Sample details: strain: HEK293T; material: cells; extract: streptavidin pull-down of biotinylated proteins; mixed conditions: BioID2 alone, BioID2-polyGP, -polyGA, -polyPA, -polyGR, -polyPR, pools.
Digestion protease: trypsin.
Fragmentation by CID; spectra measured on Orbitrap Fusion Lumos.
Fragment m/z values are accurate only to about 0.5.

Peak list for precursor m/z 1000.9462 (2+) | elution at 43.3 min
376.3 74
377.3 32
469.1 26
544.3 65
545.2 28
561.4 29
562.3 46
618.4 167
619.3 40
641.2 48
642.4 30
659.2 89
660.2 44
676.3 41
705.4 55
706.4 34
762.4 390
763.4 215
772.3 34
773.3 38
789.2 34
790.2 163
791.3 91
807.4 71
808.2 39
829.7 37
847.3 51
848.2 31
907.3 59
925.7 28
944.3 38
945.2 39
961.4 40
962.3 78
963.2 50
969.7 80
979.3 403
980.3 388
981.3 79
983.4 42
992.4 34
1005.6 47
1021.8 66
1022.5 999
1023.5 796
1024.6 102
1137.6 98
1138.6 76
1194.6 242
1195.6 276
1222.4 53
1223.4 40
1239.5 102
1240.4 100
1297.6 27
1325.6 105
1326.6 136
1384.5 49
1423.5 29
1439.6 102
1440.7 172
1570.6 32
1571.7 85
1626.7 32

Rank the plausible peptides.
MGGGGAMNMGDPYGSGGQK[+229.1629]
Estimated confidence: 99%

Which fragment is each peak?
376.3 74 y1
377.3 32 ?
469.1 26 ?
544.3 65 ?
545.2 28 ?
561.4 29 y3
562.3 46 b7
618.4 167 y4
619.3 40 y4 isotope
641.2 48 ?
642.4 30 ?
659.2 89 b8-NH3
660.2 44 b8-NH3 isotope
676.3 41 b8
705.4 55 y5
706.4 34 ?
762.4 390 y6
763.4 215 y6 isotope
772.3 34 ?
773.3 38 ?
789.2 34 ?
790.2 163 b9-NH3
791.3 91 b9-NH3 isotope
807.4 71 b9
808.2 39 b9 isotope
829.7 37 ?
847.3 51 b10-NH3
848.2 31 b10-NH3 isotope
907.3 59 ?
925.7 28 ?
944.3 38 ?
945.2 39 ?
961.4 40 b11-H2O
962.3 78 b11-NH3
963.2 50 b11-NH3 isotope
969.7 80 ?
979.3 403 b11
980.3 388 ?
981.3 79 ?
983.4 42 ?
992.4 34 ?
1005.6 47 ?
1021.8 66 ?
1022.5 999 y8
1023.5 796 y8 isotope
1024.6 102 ?
1137.6 98 y9
1138.6 76 y9 isotope
1194.6 242 y10
1195.6 276 ?
1222.4 53 b13-NH3
1223.4 40 b13-NH3 isotope
1239.5 102 b13
1240.4 100 b13 isotope
1297.6 27 ?
1325.6 105 y11
1326.6 136 ?
1384.5 49 ?
1423.5 29 b16-NH3
1439.6 102 y12
1440.7 172 b16
1570.6 32 y13
1571.7 85 ?
1626.7 32 ?

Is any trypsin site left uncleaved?
No missed sites.

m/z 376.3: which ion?
You are looking at y1 at m/z 376.3, which corresponds to the last residue (K), charge 1+.

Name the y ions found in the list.
y1, y3, y4, y5, y6, y8, y9, y10, y11, y12 and y13.